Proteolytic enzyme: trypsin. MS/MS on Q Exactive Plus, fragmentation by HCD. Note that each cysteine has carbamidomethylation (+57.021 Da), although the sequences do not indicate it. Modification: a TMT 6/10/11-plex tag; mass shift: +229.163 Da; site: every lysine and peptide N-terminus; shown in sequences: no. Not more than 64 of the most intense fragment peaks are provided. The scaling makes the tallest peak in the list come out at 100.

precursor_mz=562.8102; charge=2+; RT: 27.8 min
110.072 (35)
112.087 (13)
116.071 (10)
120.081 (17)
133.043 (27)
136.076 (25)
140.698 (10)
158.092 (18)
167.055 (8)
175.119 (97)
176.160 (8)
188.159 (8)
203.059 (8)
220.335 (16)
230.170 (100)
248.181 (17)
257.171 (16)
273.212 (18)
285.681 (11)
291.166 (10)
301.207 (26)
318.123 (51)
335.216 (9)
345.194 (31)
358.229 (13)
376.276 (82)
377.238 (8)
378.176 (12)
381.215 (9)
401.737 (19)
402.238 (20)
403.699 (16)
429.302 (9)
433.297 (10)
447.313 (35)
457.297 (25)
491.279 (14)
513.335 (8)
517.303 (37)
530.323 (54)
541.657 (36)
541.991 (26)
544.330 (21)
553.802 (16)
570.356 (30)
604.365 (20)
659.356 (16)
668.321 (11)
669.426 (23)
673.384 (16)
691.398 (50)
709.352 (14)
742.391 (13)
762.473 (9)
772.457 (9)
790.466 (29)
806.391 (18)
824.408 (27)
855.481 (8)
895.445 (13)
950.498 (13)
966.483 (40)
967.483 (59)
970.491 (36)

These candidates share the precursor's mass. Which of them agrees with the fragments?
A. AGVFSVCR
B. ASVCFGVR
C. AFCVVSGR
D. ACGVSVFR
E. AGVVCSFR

Answer: A

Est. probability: 0.99
Peak labels:
175.119 → y1
668.321 → y5
824.408 → y7
301.207 → b1
358.229 → b2
457.297 → b3
604.365 → b4
691.398 → b5
790.466 → b6
950.498 → b7
158.092 → y1-NH3
318.123 → y2-NH3
806.391 → y7-H2O
403.699 → y7-H2O++
673.384 → b5-H2O
772.457 → b6-H2O
273.212 → a1
429.302 → a3
762.473 → a6
553.802 → precursor-H2O++
112.087 → immonium R-NH3
120.081 → immonium F
133.043 → immonium C(cam)
230.170 → tag ion